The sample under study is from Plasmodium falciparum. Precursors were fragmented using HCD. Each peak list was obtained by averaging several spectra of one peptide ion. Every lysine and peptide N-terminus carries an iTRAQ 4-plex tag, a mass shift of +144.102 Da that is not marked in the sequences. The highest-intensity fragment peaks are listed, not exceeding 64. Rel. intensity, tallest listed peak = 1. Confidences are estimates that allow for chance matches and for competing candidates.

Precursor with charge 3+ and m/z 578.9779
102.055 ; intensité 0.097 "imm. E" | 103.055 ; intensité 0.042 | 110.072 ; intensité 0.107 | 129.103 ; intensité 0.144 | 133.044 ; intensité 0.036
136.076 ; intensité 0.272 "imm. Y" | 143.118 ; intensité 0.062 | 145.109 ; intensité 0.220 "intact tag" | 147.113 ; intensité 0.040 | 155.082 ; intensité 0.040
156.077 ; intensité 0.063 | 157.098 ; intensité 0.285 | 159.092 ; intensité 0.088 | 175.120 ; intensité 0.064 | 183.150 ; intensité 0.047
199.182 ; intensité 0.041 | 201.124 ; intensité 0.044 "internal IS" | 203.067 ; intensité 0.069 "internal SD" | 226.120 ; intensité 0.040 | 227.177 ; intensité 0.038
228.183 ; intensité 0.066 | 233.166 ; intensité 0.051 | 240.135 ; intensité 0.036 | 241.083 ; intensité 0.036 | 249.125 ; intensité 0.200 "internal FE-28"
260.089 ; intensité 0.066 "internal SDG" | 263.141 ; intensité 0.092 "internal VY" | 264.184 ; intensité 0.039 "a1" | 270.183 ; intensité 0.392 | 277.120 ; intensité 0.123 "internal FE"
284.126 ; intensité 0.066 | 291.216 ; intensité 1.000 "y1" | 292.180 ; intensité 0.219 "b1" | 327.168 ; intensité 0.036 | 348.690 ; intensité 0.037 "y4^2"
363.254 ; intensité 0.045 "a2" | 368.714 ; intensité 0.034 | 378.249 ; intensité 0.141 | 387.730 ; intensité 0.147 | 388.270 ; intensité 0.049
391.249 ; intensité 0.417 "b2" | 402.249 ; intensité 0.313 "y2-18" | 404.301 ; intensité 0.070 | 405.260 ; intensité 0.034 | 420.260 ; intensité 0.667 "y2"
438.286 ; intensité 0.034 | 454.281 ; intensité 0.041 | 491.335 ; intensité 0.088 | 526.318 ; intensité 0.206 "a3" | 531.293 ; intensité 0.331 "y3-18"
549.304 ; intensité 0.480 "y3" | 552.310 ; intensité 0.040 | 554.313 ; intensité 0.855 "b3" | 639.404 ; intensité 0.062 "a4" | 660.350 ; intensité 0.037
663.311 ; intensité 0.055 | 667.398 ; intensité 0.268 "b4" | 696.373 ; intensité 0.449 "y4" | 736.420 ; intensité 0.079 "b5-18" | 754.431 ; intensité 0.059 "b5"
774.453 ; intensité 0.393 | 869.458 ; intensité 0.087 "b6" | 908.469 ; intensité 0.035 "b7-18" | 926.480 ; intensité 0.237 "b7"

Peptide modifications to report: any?
No modifications to list.

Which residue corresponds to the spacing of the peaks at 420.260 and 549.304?
Subtraction gives 129.044, which matches the residue mass of glutamate (E) (129.043).

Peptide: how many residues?
12 amino acid residues.

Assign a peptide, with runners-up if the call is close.
FVYISDGLFEEK
How sure: near certain, 99%

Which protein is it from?
Translationally-controlled tumor protein homolog (TCTP, Q8I3Z5), residues 159 to 170.

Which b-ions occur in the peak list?
b1, b2, b3, b4, b5, b6 and b7.

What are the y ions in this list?
y1, y2, y3 and y4.

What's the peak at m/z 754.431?
The peak at m/z 754.431 comes from b5, that is, the first 5 residues (FVYIS), charge 1+.